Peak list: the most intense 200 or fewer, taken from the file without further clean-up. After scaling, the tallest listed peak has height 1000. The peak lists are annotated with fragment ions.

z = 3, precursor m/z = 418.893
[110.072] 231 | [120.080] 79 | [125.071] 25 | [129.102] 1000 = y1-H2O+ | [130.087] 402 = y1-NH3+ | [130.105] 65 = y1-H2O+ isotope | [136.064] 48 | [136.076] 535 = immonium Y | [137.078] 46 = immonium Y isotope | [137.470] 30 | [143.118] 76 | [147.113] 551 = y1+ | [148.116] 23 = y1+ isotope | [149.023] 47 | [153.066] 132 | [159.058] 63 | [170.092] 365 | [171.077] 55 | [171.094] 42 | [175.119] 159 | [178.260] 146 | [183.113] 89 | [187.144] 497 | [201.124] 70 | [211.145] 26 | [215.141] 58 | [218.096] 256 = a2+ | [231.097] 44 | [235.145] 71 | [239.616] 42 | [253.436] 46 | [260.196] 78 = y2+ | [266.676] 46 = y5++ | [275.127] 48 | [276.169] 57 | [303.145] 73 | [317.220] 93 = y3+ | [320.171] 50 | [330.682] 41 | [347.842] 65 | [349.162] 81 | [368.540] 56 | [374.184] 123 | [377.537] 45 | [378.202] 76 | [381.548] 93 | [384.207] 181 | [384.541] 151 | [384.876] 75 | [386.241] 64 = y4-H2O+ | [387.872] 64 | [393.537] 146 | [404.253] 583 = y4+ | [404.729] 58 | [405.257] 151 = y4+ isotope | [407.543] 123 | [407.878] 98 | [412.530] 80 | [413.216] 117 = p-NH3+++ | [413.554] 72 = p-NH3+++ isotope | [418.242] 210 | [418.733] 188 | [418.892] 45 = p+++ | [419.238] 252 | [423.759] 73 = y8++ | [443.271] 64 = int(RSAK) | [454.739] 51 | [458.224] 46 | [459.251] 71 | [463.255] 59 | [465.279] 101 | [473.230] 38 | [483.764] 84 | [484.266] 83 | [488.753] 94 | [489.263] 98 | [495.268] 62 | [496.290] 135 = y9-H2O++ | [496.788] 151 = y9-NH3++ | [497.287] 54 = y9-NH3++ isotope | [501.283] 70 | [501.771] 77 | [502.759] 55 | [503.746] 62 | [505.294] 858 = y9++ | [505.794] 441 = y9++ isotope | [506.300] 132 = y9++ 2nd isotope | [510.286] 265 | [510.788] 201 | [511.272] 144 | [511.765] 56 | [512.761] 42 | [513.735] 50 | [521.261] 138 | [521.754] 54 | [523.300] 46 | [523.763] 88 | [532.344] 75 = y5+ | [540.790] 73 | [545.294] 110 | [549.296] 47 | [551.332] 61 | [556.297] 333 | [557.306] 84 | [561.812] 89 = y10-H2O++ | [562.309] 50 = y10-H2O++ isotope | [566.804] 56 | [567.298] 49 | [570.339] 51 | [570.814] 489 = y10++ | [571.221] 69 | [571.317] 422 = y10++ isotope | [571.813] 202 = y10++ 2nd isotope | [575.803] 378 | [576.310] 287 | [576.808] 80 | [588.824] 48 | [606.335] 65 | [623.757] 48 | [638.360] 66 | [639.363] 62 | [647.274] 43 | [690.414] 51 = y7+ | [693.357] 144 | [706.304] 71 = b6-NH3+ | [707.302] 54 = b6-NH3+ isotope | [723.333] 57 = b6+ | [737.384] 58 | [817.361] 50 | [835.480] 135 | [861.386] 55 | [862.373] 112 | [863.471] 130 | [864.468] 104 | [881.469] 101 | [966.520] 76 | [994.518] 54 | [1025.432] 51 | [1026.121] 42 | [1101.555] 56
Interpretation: NMYRSAKSGLK - 0.99
Mods: none
Theoretical neutral mass: 1253.6550 Da
Matched intensity: 43%
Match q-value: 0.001
Organism: Homo sapiens

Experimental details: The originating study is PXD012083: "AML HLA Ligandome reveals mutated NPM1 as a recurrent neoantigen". Derived from Homo sapiens. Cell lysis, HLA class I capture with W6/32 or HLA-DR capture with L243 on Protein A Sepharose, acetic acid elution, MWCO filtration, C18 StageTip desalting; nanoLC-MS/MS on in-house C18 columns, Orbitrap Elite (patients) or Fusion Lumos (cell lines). Sample conditions: clinical group: acute myeloid leukemia; extract: HLA-bound peptides (immunoprecipitation). The peptides were not produced by a protease digestion step. MS/MS fragmentation: HCD.